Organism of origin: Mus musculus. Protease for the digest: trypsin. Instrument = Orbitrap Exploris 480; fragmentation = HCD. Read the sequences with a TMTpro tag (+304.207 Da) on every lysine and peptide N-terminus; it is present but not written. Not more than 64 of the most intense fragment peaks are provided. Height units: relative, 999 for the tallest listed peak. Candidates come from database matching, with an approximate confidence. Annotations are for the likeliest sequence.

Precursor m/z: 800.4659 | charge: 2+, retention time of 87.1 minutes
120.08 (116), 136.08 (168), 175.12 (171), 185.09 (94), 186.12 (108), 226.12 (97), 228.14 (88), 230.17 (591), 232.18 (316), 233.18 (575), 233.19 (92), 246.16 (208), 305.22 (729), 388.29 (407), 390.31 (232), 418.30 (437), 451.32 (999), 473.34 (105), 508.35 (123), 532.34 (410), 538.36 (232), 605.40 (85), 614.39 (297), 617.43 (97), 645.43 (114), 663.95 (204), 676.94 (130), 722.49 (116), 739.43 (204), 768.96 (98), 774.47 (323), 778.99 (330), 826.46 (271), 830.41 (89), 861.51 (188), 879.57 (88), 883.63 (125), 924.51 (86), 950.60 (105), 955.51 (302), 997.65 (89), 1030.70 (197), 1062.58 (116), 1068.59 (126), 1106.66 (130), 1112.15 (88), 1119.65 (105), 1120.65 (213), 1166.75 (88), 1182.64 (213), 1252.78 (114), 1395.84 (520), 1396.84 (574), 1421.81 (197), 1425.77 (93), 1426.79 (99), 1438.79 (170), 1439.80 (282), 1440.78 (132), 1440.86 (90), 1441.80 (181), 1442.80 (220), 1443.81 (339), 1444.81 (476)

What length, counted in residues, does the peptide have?
9 residues.

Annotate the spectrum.
y1	451.32
y2	538.36
y4	739.43
y5	826.46
y6	955.51
y7	1068.59
y8	1182.64
b1	418.30
b2	532.34
b3	645.43
b4	774.47
b5	861.51
b7	1062.58
a1	390.31
a3	617.43
whole tag	305.22

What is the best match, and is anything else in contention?
#1 LNLESSNSK 99%

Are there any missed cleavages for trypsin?
No missed cleavages.

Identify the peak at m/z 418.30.
It is b1 at m/z 418.30: the first residue (L), charge 1+.

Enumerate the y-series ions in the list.
y1, y2, y4, y5, y6, y7 and y8.

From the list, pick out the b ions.
b1, b2, b3, b4, b5 and b7.